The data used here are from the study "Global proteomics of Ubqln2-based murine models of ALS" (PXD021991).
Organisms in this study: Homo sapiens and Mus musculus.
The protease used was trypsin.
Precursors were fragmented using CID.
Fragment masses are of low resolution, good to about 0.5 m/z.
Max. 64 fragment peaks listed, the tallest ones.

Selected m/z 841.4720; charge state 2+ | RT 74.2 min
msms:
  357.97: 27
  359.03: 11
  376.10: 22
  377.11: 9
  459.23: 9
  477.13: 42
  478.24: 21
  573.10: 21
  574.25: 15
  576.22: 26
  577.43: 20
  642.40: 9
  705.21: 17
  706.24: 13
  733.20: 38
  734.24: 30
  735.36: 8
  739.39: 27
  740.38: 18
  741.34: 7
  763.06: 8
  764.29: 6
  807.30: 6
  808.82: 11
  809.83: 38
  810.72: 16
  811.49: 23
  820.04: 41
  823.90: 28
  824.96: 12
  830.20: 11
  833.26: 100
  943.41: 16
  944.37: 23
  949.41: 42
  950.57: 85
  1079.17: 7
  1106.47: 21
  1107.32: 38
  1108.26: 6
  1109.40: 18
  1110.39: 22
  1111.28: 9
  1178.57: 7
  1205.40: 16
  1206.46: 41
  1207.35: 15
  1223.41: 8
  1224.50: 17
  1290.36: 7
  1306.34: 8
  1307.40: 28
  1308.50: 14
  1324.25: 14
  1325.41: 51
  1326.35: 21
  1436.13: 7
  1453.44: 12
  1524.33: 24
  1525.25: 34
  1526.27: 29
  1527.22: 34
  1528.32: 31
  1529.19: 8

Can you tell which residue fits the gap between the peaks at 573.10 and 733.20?
Gap of 160.10 observed, consistent with residue mass 160.03 for cysteine (C) with carbamidomethylation.

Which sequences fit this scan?
(+229.16)-QTNC(+57.02)PLYVTK(+229.16)
Confidence: 99%

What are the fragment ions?
833.26 [precursor-NH3 2+]; 949.41 [y6]; 477.13 [y2]; 1206.46 [y8-NH3]; 733.20 [b4]; 739.39 [y4]; 576.22 [y3]; 376.10 [y1]; 1106.47 [b7]; 573.10 [b3]; 1109.40 [y7]; 705.21 [a4]; 1205.40 [b8]; 943.41 [b6]; 1207.35 [y8-NH3 M+1]; 830.20 [b5]; 459.23 [b2 or y2-H2O]; 1223.41 [y8]